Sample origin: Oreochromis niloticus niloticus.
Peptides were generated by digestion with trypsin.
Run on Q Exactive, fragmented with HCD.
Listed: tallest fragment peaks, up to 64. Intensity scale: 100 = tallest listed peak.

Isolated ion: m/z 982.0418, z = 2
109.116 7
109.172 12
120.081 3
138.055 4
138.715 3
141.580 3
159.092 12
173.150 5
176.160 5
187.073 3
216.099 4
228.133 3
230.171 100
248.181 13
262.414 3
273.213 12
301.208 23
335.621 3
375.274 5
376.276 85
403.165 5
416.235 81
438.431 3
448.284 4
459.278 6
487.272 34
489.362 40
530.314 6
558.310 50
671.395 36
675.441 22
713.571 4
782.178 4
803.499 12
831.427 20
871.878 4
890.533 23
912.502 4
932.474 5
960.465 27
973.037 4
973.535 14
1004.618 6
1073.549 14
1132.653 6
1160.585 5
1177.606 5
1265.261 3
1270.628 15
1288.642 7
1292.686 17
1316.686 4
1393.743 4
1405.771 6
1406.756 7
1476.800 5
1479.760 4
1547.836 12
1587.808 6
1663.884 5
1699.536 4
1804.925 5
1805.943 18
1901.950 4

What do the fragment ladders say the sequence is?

The 2+ precursor at m/z 982.0418 corresponds to a neutral mass of 1962.069 Da.

y series read C-terminus first; origin at water plus a proton (19.018):
y1 376.276: +357.258 = K(+229.16)
y2 489.362: +113.086 = L/I
y3 675.441: +186.079 = W
y4 803.499: +128.058 = Q
y5 890.533: +87.034 = S
y7 1132.653: +242.120 = a gap that could be E + L/I, or N + Q
y8 1292.686: +160.033 = C(+57.02)
y9 1405.771: +113.085 = L/I
y10 1476.800: +71.029 = A
y11 1547.836: +71.036 = A
MH+ - last y ion: 415.24 = a gap that could be W, or A + D, or E + G, after taking off the terminal +229.16

b series, read from the N-terminus, starting from a proton (1.007):
b1 301.208: +300.201 = A with the terminal +229.16
b2 416.235: +115.027 = D
b3 487.272: +71.037 = A
b4 558.310: +71.038 = A
b5 671.395: +113.085 = L/I
b6 831.427: +160.032 = C(+57.02)
b7 960.465: +129.038 = E
b8 1073.549: +113.084 = L/I
b9 1160.585: +87.036 = S
b10 1288.642: +128.057 = Q
b12 1587.808: +299.166 = a gap that could be L/I + W
Gap from the last b ion to MH+ - H2O: 357.26 = K(+229.16)

The sequence assigned to this spectrum is (tmt)-ADAALC(cam)ELSQWIK(tmt), and its computed mass is 1962.065 Da. Telling L from I takes more than these masses.

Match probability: 0.99
Assigned peaks:
  159.092 imm. W
  187.073 internal-DA
  216.099 internal-SQ
  230.171 cleaved tag
  273.213 a1+
  301.208 b1+
  376.276 y1+
  403.165 internal-LC(cam)E
  416.235 b2+
  459.278 a3+
  487.272 b3+
  489.362 y2+
  530.314 a4+
  558.310 b4+
  671.395 b5+
  675.441 y3+
  803.499 y4+
  831.427 b6+
  890.533 y5+
  932.474 a7+
  960.465 b7+
  973.037 p-H2O++
  973.535 p-NH3++
  1073.549 b8+
  1132.653 y7+
  1160.585 b9+
  1270.628 b10-H2O+
  1288.642 b10+
  1292.686 y8+
  1405.771 y9+
  1476.800 y10+
  1547.836 y11+
  1587.808 b12+